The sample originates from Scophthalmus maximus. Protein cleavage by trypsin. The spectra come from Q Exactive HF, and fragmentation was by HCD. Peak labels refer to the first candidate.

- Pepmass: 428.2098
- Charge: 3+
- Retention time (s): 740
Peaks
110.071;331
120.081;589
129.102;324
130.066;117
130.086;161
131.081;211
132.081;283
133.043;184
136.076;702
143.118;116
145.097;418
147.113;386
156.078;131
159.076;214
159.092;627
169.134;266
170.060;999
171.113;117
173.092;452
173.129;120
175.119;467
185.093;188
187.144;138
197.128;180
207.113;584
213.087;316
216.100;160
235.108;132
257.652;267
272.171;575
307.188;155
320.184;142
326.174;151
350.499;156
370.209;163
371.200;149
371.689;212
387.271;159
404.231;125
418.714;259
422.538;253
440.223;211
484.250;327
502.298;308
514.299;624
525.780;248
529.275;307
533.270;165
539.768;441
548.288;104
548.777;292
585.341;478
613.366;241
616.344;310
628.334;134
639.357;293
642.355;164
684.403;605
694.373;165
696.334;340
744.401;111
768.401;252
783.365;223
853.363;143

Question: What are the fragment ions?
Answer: {"imm H": 110.071, "imm W": 159.092, "y1": 175.119, "y5^2": 320.184, "y3": 387.271, "prec-17^3": 422.538, "y7-17^2": 440.223, "y8^2": 484.250, "y4": 502.298, "y9-18^2": 539.768, "y9^2": 548.777, "y5": 639.357, "y6": 768.401}

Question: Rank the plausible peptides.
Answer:
#1 WEAQEHDIVR, confident, 99%

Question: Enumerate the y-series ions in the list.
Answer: y1, y3, y4, y5, y6, y8 and y9.

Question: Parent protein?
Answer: Alpha-catulin (F2P81_023562, A0A6A4RZH1), residues 651 to 660; number of other genes with the same peptide: 2.